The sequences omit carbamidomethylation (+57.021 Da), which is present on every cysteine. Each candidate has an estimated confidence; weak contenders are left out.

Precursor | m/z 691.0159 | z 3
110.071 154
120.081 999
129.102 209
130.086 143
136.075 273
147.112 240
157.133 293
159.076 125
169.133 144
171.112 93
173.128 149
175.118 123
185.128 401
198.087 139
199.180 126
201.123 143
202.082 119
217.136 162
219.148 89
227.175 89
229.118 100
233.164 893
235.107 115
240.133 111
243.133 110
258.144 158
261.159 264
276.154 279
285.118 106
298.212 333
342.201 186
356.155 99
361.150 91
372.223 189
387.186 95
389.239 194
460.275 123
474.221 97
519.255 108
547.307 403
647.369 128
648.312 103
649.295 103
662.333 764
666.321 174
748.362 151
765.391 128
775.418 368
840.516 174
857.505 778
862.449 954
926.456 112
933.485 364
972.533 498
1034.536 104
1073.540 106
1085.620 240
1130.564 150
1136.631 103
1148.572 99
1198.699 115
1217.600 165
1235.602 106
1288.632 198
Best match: FLGNSFVASGGTASLDSAIEK, very high
Modified residues: none
Elemental formula: C91H143N23O32
Intensity explained: 68%
Cleavages seen: 16 of 20
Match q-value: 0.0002
Precursor neutral mass: 2070.026 Da
Residues whose order the peaks leave open: F1-L2, G3-S5
Marked peaks: [(120.081, "F immonium"), (129.102, "y(1)-H2O+"), (130.086, "y(1)-NH3+"), (147.112, "y(1)+"), (157.133, "int. AI-CO"), (159.076, "int. AS"), (171.112, "int. LG"), (173.128, "int. SL-CO"), (185.128, "int. AI"), (201.123, "int. SL"), (202.082, "int. NS"), (229.118, "int. LD"), (233.164, "a(2)+"), (235.107, "int. SF"), (243.133, "int. IE"), (258.144, "y(2)-H2O+"), (261.159, "b(2)+"), (276.154, "y(2)+"), (387.186, "int. ASLD"), (389.239, "y(3)+"), (460.275, "y(4)+"), (519.255, "b(5)+"), (547.307, "y(5)+"), (648.312, "b(6)-H2O+"), (649.295, "b(6)-NH3+"), (662.333, "y(6)+"), (666.321, "b(6)+"), (748.362, "b(7)-NH3+"), (765.391, "b(7)+"), (775.418, "y(7)+"), (862.449, "y(8)+"), (933.485, "y(9)+"), (1034.536, "y(10)+"), (1073.540, "y(11)-H2O+"), (1130.564, "y(12)-H2O+"), (1148.572, "y(12)+"), (1217.600, "y(13)-H2O+"), (1235.602, "y(13)+"), (1288.632, "y(14)-H2O+")]

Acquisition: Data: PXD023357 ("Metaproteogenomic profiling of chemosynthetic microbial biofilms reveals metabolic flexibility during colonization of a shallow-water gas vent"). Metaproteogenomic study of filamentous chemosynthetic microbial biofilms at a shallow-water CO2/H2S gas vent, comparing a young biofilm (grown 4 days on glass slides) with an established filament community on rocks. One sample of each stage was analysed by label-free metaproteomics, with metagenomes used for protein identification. Sample details: organism: microbial mat metagenome (Epsilon- and Gammaproteobacteria); material: filamentous microbial biofilm; setting: shallow-water marine gas vent, about 3 m depth; extract: total protein, Laemmli buffer and urea, in-gel trypsin digest; method: label-free nanoLC-MS/MS, C18, Q Exactive HF, data-dependent acquisition. Proteins were proteolysed with trypsin.